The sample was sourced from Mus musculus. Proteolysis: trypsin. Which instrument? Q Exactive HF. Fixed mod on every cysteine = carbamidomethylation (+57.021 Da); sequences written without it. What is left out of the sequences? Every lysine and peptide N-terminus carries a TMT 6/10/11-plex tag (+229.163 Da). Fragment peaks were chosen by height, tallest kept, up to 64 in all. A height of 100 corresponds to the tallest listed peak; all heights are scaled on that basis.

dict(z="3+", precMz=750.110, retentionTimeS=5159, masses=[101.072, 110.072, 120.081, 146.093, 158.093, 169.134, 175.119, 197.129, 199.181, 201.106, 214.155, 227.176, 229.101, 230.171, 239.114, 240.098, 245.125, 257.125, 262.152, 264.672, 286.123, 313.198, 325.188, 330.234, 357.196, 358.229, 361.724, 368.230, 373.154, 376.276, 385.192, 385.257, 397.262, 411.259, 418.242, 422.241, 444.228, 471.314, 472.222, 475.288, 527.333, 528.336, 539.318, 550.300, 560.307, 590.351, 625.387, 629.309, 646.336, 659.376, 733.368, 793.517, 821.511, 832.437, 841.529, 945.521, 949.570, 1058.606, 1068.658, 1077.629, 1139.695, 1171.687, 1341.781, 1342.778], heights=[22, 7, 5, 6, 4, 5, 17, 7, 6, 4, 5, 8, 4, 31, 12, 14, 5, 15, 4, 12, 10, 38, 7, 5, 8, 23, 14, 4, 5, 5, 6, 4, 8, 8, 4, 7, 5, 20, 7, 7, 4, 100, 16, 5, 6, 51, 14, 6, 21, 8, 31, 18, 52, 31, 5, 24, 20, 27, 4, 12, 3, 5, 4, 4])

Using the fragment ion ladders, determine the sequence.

The precursor is at m/z 750.110, its charge is 3+, and its neutral mass is 2247.308 Da.

y ladder from the C-terminus, baseline water + proton = 19.018:
y1 175.119: +156.101 = R
y2 262.152: +87.033 = S
y? 418.242: +156.090 = a mass that would fit R, or G + V
y? 646.336: +228.094 = a mass that would fit D + L/I, or E + V, or M + P, or N + N
y? 733.368: +87.032 = S
y? 832.437: +99.069 = V
y? 945.521: +113.084 = L/I
y? 1058.606: +113.085 = L/I
y? 1171.687: +113.081 = L/I
What is left from the last y ion to MH+: 1076.63 = an open gap

b series, N-terminal residue first, counted from a proton (1.007):
b1 358.229: +357.222 = Q with the terminal +229.16
b2 471.314: +113.085 = L/I
b3 528.336: +57.022 = G
b4 625.387: +97.051 = P
b6 821.511: +196.124 = a mass that would fit P + V
b7 949.570: +128.059 = Q
b8 1077.629: +128.059 = Q

That gives QLGP[gap 196.124]QQLLLVS[gap 228.094][gap 156.090]SR; these steps do not settle the rest. Leu and Ile weigh the same, so both are written L.

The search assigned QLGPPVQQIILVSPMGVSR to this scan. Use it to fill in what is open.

196.124 = PV (calculated 196.121)
228.094 = PM (calculated 228.093)
156.090 = GV (calculated 156.090)
Its calculated mass is 2247.298 Da, and the precursor gives 2247.308.

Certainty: 99%
Interpreted peaks: y(1) +R at 175.119, y(2) +S at 262.152, y(4) +GV at 418.242, y(6) +PM at 646.336, y(7) +S at 733.368, y(8) +V at 832.437, y(9) +L at 945.521, y(10) +I at 1058.606, y(11) +I at 1171.687, b(1) +Q at 358.229, b(2) +L at 471.314, b(3) +G at 528.336, b(4) +P at 625.387, b(6) +PV at 821.511, b(7) +Q at 949.570, b(8) +Q at 1077.629, y(1)-NH3 at 158.093, y(2)-NH3 at 245.125, y(6)-NH3 at 629.309, a(1) at 330.234, a(6) at 793.517, internal-PV-CO at 169.134, internal-PV at 197.129, internal-II-CO at 199.181, internal-PM-CO at 201.106, internal-II at 227.176, internal-PM at 229.101, internal-QQ at 257.125, internal-PMG at 286.123, internal-PVQ at 325.188, internal-SPMG at 373.154, internal-PMGV at 385.192, internal-PPVQ at 422.241, internal-PMGVS at 472.222, internal-PPVQQ at 550.300, immonium Q at 101.072, cleaved tag at 230.171